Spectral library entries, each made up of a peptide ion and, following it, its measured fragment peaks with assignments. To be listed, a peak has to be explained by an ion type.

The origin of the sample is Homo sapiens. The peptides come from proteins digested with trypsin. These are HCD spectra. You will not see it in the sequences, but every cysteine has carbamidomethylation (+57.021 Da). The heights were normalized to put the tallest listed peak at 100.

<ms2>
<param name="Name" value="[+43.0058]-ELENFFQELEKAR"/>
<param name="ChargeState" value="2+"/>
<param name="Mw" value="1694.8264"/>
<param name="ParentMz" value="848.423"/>
<masses>120.080 145.060 173.055 175.119 215.138 225.123 226.081 243.133 244.092 246.155 258.144 286.139 357.176 374.250 391.160 415.181 503.292 529.224 584.309 616.376 641.329 676.291 745.418 762.395 855.466 856.451 873.476 1003.520 1020.544 1167.612 1264.626 1281.655 1393.676 1410.698</masses>
<heights>14 20 88 18 17 8 8 28 17 17 8 52 28 26 8 25 20 9 7 30 9 14 38 7 7 14 63 8 100 43 14 59 12 29</heights>
<annotation>"F immonium" "a1" "b1" "y1" "internal-LE-CO" "internal-LE-H2O" "internal-EN-H2O" "internal-LE" "internal-EN" "y2" "a2" "b2" "internal-LEN" "y3" "internal-ENF" "b3" "y4" "b4" "y9^2" "y5" "y10^2" "b5" "y6" "y12^2" "y7-H2O" "y7-NH3" "y7" "y8-NH3" "y8" "y9" "y10-NH3" "y10" "y11-NH3" "y11"</annotation>
</ms2>
Probability correct: 99%